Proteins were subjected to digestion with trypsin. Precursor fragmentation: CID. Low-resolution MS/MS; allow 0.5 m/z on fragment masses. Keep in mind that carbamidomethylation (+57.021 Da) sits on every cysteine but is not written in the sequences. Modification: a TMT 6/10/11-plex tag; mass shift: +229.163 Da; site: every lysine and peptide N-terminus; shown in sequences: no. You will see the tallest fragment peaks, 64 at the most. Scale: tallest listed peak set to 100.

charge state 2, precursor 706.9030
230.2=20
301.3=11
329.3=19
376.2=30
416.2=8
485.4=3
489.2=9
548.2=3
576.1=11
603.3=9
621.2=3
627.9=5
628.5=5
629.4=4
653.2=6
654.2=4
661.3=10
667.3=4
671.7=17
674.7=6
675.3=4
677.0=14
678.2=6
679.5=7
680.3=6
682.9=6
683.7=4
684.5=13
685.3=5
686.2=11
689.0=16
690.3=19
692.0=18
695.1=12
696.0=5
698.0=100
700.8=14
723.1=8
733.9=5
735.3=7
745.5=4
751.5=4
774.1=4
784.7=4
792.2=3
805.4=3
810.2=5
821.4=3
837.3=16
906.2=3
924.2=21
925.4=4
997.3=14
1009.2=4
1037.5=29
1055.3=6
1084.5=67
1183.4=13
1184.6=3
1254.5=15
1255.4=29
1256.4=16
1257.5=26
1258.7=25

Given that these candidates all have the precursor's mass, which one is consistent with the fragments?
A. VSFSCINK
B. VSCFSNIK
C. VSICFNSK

Option B: VSCFSNIK. Totals of matched b and y ions: 8 for A, 14 for B and 7 for C.

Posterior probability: 99%
Peaks accounted for: a1+ at 301.3, b1+ at 329.3, y1+ at 376.2, b2+ at 416.2, y2+ at 489.2, a3+ at 548.2, b3+ at 576.1, y3+ at 603.3, y4+ at 690.3, precursor-H2O++ at 698.0, b4+ at 723.1, b5-H2O+ at 792.2, b5+ at 810.2, y5+ at 837.3, b6-H2O+ at 906.2, b6+ at 924.2, b6+ isotope at 925.4, y6+ at 997.3, b7+ at 1037.5, y7+ at 1084.5